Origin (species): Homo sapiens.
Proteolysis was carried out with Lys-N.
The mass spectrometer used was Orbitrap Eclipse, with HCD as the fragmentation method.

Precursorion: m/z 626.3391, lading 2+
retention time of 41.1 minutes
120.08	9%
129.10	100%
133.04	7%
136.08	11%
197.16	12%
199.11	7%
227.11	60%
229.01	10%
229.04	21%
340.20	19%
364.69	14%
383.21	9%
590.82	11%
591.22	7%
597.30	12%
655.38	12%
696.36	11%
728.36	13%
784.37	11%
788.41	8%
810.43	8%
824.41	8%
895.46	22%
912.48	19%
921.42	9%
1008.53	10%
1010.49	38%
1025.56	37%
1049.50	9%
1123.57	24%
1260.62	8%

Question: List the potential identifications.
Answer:
* KLDAQVQELHA - 0.99

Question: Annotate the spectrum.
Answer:
mz,ion
227.11,y2
340.20,y3
597.30,y5
655.38,b6
696.36,y6
824.41,y7
895.46,y8
912.48,b8
1008.53,b9-NH3
1010.49,y9
1025.56,b9
1123.57,y10

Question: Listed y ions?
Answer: y2, y3, y5, y6, y7, y8, y9 and y10.